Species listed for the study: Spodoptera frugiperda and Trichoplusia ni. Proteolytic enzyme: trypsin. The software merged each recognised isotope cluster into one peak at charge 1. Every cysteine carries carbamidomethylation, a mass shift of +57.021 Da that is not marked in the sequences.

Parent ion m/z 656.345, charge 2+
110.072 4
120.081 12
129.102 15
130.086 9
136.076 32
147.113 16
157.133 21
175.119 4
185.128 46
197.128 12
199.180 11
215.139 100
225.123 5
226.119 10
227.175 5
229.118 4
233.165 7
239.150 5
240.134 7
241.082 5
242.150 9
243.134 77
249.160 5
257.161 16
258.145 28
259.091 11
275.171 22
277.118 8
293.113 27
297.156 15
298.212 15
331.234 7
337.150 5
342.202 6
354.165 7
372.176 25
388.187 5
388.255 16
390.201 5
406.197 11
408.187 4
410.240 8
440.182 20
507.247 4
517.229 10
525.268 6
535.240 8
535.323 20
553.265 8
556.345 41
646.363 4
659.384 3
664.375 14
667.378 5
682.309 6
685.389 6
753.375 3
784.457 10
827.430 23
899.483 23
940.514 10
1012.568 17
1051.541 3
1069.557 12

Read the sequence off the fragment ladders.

The precursor, m/z 656.345 with charge state 2+, has neutral mass 1310.675 Da.

y series from the C-terminal end, starting value H2O + H+ (19.018):
y1 147.113: +128.095 = K
y2 275.171: +128.058 = Q
y3 388.255: +113.084 = L/I
y4 535.323: +147.068 = F
y6 827.430: +292.107 = a gap consistent with E + Y
y7 940.514: +113.084 = L/I
y8 1069.557: +129.043 = E
From the last y ion to the intact peptide (MH+): 242.13 = a gap consistent with E + L/I, or K + N

Reading from the N-terminal end, the b series starts at a proton (1.007):
b2 243.134: +242.127 = a gap consistent with E + L/I, or K + N
b3 372.176: +129.042 = E

The steps fix [242.127]EL[292.107]FLQK, where a mass stands for residues that they leave open. Each L may be isoleucine.

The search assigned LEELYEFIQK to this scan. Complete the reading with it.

LE weighs 242.127, for the gap of 242.127.
YE weighs 292.106, for the gap of 292.107.
The whole peptide comes to 1310.676 Da, against 1310.675 measured.

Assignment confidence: 99%
What each peak is: 120.081 is imm(F); 129.102 is y1-H2O; 130.086 is y1-NH3; 136.076 is imm(Y); 147.113 is y1; 215.139 is a2; 225.123 is b2-H2O; 241.082 is int. EE-H2O; 242.150 is int. IQ; 243.134 is b2; 257.161 is y2-H2O; 258.145 is y2-NH3; 259.091 is int. EE; 275.171 is y2; 277.118 is int. EF; 293.113 is int. YE; 354.165 is b3-H2O; 372.176 is b3; 388.187 is int. ELY-H2O; 388.255 is y3; 390.201 is int. EFI; 406.197 is int. ELY; 440.182 is int. YEF; 535.240 is int. EELY; 535.323 is y4; 553.265 is int. LYEF; 827.430 is y6; 940.514 is y7; 1051.541 is y8-H2O; 1069.557 is y8